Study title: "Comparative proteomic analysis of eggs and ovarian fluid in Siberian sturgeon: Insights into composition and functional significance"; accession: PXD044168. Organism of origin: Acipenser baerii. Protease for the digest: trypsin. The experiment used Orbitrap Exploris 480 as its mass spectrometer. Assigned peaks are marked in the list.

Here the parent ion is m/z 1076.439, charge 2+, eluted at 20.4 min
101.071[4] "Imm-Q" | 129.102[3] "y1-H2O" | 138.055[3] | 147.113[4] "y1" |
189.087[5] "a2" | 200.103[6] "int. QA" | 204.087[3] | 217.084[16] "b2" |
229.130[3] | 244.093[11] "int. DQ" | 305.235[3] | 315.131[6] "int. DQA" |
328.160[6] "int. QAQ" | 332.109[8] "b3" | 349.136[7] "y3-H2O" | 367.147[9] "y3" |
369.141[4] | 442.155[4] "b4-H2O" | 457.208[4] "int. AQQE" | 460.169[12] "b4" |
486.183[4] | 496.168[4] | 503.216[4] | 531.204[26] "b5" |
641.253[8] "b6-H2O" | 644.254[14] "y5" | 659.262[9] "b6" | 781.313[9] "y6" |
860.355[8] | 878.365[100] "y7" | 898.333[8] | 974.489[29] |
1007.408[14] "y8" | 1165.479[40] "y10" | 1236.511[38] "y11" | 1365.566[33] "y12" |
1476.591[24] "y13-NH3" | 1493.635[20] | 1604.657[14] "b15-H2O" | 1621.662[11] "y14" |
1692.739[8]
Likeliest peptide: SEDQAQQEASAEPHNYC(mmts)AK (prob. 0.99)
Mods: methylthio (MMTS) blocking on C17
Calculated mass: 2150.8633 Da
Share of listed intensity explained: 82%
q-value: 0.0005
Measured neutral mass: 2150.863 Da
Order not shown by the fragments: S1-E2, S10-A11, N15-Y16, C17-A18